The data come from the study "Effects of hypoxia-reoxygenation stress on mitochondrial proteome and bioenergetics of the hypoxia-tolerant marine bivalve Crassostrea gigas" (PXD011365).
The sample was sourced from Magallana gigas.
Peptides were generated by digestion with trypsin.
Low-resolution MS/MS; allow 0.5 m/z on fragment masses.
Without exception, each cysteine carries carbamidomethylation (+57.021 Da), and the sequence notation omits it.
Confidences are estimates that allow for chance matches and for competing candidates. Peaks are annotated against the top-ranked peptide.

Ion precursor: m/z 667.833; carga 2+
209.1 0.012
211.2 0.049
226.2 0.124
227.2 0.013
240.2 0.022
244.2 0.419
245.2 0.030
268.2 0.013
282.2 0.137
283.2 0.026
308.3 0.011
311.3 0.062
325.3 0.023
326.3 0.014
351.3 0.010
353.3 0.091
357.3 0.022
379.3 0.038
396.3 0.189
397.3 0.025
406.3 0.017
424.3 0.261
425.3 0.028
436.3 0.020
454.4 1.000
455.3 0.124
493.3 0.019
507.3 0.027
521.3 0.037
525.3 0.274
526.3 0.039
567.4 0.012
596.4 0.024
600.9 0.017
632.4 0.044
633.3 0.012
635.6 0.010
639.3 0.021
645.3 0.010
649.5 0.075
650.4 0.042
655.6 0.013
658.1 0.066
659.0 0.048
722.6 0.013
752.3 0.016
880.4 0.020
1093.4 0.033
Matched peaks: 639.3 y5; 880.4 y7 +QL; 1093.4 y9 +NV; 521.3 y4-NH3
Best hit: IQNVQLTDEM(ox)K
Estimated probability: 0.90
PTMs: oxidation on M10
Chemical formula: C55H95N15O21S
Calculated mass: 1333.6548 Da
Bonds covered: 3 of 10
Observed mass: 1333.651 Da